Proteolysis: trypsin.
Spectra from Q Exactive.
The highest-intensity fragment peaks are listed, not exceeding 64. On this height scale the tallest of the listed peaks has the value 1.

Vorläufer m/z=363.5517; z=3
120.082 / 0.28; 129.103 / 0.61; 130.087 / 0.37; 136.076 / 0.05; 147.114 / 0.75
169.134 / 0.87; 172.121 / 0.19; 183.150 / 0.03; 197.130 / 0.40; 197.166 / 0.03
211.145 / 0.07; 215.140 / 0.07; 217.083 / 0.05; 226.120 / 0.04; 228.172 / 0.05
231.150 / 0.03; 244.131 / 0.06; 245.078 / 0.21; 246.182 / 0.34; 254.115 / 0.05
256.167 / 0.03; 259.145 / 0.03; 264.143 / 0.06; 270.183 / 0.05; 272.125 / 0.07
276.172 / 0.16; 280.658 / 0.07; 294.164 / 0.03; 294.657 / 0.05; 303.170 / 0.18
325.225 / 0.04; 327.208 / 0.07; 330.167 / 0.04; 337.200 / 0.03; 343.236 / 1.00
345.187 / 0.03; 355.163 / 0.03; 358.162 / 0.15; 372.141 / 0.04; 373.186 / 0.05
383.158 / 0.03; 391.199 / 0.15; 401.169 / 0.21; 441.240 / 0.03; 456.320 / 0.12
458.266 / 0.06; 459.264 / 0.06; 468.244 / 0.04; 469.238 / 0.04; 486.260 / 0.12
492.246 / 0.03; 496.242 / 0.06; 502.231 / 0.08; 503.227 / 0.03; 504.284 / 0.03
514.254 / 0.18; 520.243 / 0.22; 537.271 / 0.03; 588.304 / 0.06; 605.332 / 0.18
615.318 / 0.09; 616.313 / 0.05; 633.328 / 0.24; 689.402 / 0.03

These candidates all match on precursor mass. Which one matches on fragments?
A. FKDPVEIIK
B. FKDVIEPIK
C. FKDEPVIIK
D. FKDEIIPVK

Choice D (FKDEIIPVK). Tally of matched b and y ions: 4 for A, 3 for B, 4 for C and 9 for D.

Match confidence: almost certain
Peak assignments:
F immonium	120.082
y1-H2O	129.103
y1-NH3	130.087
y1	147.114
PV-CO internal	169.134
y3^2	172.121
IP-CO internal	183.150
PV internal	197.130
IP internal	211.145
DE-CO internal	217.083
y2-H2O	228.172
KD internal	244.131
DE internal	245.078
y2	246.182
b2-NH3	259.145
b2	276.172
y3-H2O	325.225
y3	343.236
DEI internal	358.162
b3-H2O	373.186
b3	391.199
y4	456.320
KDEI internal	486.260
a4	492.246
b4-H2O	502.231
b4	520.243
a5	605.332
b5-H2O	615.318
b5	633.328